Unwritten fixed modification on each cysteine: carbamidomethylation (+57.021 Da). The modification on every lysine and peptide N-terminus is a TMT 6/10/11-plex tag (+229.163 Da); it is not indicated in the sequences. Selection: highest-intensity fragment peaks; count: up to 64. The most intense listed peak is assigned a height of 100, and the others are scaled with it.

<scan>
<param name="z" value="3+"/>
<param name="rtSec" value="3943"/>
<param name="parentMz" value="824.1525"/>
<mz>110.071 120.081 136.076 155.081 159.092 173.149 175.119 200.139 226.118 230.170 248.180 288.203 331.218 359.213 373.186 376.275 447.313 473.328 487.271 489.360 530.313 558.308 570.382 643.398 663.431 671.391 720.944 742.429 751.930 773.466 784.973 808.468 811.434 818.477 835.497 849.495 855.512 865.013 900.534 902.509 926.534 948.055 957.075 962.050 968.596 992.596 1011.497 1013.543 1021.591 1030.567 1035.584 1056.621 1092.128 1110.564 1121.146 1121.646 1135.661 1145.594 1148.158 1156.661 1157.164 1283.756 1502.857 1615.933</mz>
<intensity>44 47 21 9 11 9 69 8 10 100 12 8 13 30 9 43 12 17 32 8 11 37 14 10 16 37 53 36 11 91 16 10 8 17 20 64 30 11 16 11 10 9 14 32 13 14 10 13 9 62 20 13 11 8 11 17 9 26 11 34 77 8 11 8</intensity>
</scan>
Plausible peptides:
  EQAIALLKDQEPGAFIIR: very high
PTMs: only the fixed ones
Elemental formula: C107[13C]8H190N26[15N]2O31
Monoisotopic mass: 2469.4361 Da
Precursor mass error: -0.2 ppm
Share of listed intensity explained: 71%
Cleavages seen: 16 of 17
Protein match: Tensin-1 (Tns1, E9Q0S6)
Precursor neutral mass: 2469.436 Da
Residues the ladder does not order: P12-G13
Annotated peaks: 120.08 [F immonium]; 155.08 [int. PG]; 175.12 [y1]; 226.12 [int. PGA]; 230.17 [cleaved tag]; 288.20 [y2]; 331.22 [a1]; 359.21 [b1]; 373.19 [int. PGAF]; 487.27 [b2]; 530.31 [a3]; 558.31 [b3]; 643.40 [a4]; 663.43 [b8(2+)]; 671.39 [b4]; 720.94 [b9(2+)]; 742.43 [b5]; 751.93 [y11(2+)]; 773.47 [y7]; 784.97 [b10(2+)]; 808.47 [y12(2+)]; 818.48 [precursor-NH3(3+)]; 849.50 [b11(2+)]; 855.51 [b6]; 865.01 [y13(2+)]; 900.53 [y14(2+)]; 902.51 [y8]; 926.53 [b13(2+)]; 957.08 [y15(2+)]; 962.05 [b14(2+)]; 968.60 [b7]; 992.60 [y16(2+)]; 1013.54 [y9-NH3]; 1030.57 [y9]; 1035.58 [b15(2+)]; 1056.62 [y17(2+)]; 1092.13 [b16(2+)]; 1145.59 [y10]; 1502.86 [y11]; 1615.93 [y12]

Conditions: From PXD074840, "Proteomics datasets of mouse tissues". Sample from Mus musculus. Sample conditions: strain: C57BL/6N; sex: male and female mixed in TMT set. Protease: trypsin. Tandem mass spectra were obtained on Orbitrap Exploris 240 by means of HCD fragmentation.